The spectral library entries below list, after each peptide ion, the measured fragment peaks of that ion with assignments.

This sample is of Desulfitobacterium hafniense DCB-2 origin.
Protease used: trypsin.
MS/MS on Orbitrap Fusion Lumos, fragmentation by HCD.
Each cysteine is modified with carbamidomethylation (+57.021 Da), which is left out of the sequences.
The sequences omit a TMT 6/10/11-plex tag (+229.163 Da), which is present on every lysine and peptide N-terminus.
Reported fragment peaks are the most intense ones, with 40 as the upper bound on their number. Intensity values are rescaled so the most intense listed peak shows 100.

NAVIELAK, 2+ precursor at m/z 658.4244
110.072 58
136.076 58
167.362 9
173.150 10
175.120 12
178.250 76
178.257 19
179.913 9
186.088 15
197.129 10
213.088 10
230.171 100 cleaved tag
235.145 30
248.182 11
316.219 12 a(1)
332.076 9
344.215 44 b(1)
376.278 76 y(1)
387.257 24 a(2)
415.252 81 b(2)
447.316 26 y(2)
477.326 27
485.330 20
486.327 21 a(3)
514.321 85 b(3)
560.399 24 y(3)
590.409 22
613.389 20
627.405 17 b(4)
689.443 20 y(4)
756.449 35 b(5)
802.530 20 y(5)
868.498 13
869.532 23 b(6)
901.598 18 y(6)
940.572 15 b(7)
972.638 9 y(7)
1157.712 20
1158.712 34
1160.722 26
How sure: high, 99%

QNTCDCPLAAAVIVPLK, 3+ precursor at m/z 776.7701
133.044 8 Imm-C(cam)
178.252 82
183.150 24 internal PL-CO
209.710 7
209.755 9
211.145 9 internal PL
230.172 18 cleaved tag
276.066 8 internal CD
277.118 7
282.182 18 internal PLA
376.278 38 y(1)
424.694 16
433.207 9
459.206 9
466.799 7
489.363 8 y(2)
504.710 26
508.234 18
553.237 19
573.325 11 b(3)
582.868 7
586.416 99 y(3)
609.780 17
645.294 9
685.484 18 y(4)
733.353 18 b(4)
848.381 31 b(5)
917.403 29
933.430 8
938.443 7
980.423 14 a(6)
1008.413 100 b(6)
1053.782 7
1128.098 8
1130.304 8
1218.549 10 b(8)
1243.105 8
1343.109 10
1618.778 9
1655.061 9
How sure: high, 99%

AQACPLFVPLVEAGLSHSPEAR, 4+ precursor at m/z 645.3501
110.072 10 Imm-H
120.081 38 Imm-F
133.044 20 Imm-C(cam)
178.248 11
178.255 31
183.150 72 internal PL-CO
211.145 56 internal PL
219.150 11
230.171 14 cleaved tag
246.157 20 y(2)
259.169 12
285.168 13
310.214 17 internal VPL
330.673 11
358.214 17 internal PLF
429.268 36 b(2)
472.253 18 y(4)
472.310 12 a(3)
500.306 48 b(3)
559.286 21 y(5)
569.328 21
573.323 18
632.342 27 a(4)
660.337 100 b(4)
687.409 12
696.347 14 y(6)
731.888 11 y(14)^2
783.378 32 y(7)
842.478 13 a(6)
870.474 31 b(6)
909.566 19
929.529 11
953.483 40 y(9)
1017.544 17 b(7)
1024.521 36 y(10)
1062.531 10
1063.534 32
1153.564 39 y(11)
1252.631 22 y(12)
1462.770 18 y(14)
How sure: high, 99%

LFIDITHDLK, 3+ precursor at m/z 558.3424
110.072 47 Imm-H
120.081 5 Imm-F
178.255 7
211.120 3 internal TH-CO
230.171 42 cleaved tag
239.115 6 internal TH
253.094 13 internal HD
315.261 18 a(1)
343.256 41 b(1)
354.142 5 internal THD
371.228 21 y(4)^2
376.278 25 y(1)
400.278 8
416.309 5
421.752 5 y(5)^2
426.294 6
444.304 42
462.330 3 a(2)
486.326 5
489.362 47 y(2)
490.325 25 b(2)
512.343 3
513.326 7
514.321 10
530.353 39
540.337 13
541.321 3
575.415 3 a(3)
592.832 6 b(8)^2
603.410 12 b(3)
604.390 54 y(3)
628.365 3
718.437 100 b(4)
741.449 18 y(4)
803.526 3 a(5)
831.521 19 b(5)
842.497 8 y(5)
888.543 5
914.558 9 b(6)-H2O
932.569 16 b(6)
How sure: high, 99%

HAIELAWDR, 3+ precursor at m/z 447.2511
102.056 5 Imm-E
132.082 4
157.135 7
158.094 6 y(1)-NH3
159.093 25 Imm-W
170.122 10
173.151 4
175.120 47 y(1)
176.161 4
184.120 16 b(1)^2
187.088 5
197.130 4
215.141 9 internal IE-CO
219.639 10 b(2)^2
230.131 7 internal AW-CO
230.172 27 cleaved tag
243.136 6 internal IE
258.126 7 internal AW
262.184 42
273.122 13 y(2)-NH3
276.181 4 b(3)^2
285.090 4
290.149 11 y(2)
302.116 5 internal WD
339.238 16 a(1)
340.704 8 b(4)^2
367.233 99 b(1)
410.276 13 a(2)
438.271 100 b(2)
442.177 9
459.203 9 y(3)-NH3
476.230 24 y(3)
523.361 4 a(3)
547.268 38 y(4)
551.356 19 b(3)
652.405 4 a(4)
660.353 21 y(5)
680.400 19 b(4)
771.386 7 y(6)-H2O
789.397 15 y(6)
How sure: high, 99%

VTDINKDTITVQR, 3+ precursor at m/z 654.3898
175.120 61 y(1)
188.161 9
230.171 100 cleaved tag
268.142 9
269.126 9
286.153 21 y(2)-NH3
301.246 27 a(1)
303.179 11 y(2)
329.241 27 b(1)
503.296 13 y(4)
545.317 79 b(3)
578.355 17
622.870 43 b(7)^2
630.333 10
640.383 10
658.402 11 b(4)
673.396 26 b(8)^2
701.371 16
708.926 31 y(10)^2
715.939 9
717.429 61 y(6)
729.937 14 b(9)^2
771.456 17 b(10)-H2O^2
780.460 14 b(10)^2
816.964 18 y(12)^2
832.457 15 y(7)
866.498 9
867.501 13
893.507 11
894.009 15
894.511 18
902.018 30
902.518 64
1087.606 10
1259.718 13
1261.725 9
1475.792 10
1646.900 17
1650.914 9
1652.917 9
How sure: high, 99%